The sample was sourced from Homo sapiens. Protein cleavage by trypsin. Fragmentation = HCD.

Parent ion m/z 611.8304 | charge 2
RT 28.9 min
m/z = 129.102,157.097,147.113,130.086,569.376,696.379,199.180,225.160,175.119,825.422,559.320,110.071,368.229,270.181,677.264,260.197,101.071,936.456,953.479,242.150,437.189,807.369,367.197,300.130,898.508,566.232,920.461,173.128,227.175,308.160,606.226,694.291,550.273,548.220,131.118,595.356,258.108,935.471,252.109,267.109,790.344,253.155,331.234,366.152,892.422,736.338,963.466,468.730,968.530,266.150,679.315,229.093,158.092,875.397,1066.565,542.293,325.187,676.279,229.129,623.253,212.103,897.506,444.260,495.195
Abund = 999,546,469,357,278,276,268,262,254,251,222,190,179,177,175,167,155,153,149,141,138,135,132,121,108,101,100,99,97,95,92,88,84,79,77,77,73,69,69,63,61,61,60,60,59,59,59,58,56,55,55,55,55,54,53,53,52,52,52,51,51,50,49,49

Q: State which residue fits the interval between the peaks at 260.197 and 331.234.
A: Gap 71.037: alanine (A), residue mass 71.037.

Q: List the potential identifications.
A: [+43.0058]-LLQEHNNALK
Probability: 0.99
Also possible: -

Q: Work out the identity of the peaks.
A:
| m/z | ion |
|---|---|
| 101.071 | immonium Q |
| 110.071 | immonium H |
| 129.102 | a(1) |
| 130.086 | y(1)-NH3 |
| 147.113 | y(1) |
| 157.097 | b(1) |
| 229.093 | int. NN |
| 242.150 | int. LQ |
| 252.109 | int. HN |
| 258.108 | int. QE |
| 260.197 | y(2) |
| 267.109 | int. EH |
| 270.181 | b(2) |
| 300.130 | int. NNA |
| 331.234 | y(3) |
| 366.152 | int. HNN |
| 437.189 | int. HNNA |
| 468.730 | y(8)-NH3(2+) |
| 495.195 | int. EHNN |
| 542.293 | y(5)-NH3 |
| 559.320 | y(5) |
| 696.379 | y(6) |
| 825.422 | y(7) |
| 875.397 | b(7)-NH3 |
| 892.422 | b(7) |
| 935.471 | y(8)-H2O |
| 936.456 | y(8)-NH3 |
| 953.479 | y(8) |
| 963.466 | b(8) |
| 1066.565 | y(9) |

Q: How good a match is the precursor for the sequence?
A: Expected m/z 611.8306; deviation -0.3 ppm.

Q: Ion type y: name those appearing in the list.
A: y1, y2, y3, y5, y6, y7, y8 and y9.

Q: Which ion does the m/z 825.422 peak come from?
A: For m/z 825.422, the assignment is y(7): the last 7 residues (EHNNALK), charge 1+.

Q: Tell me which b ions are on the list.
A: b1, b2, b7 and b8.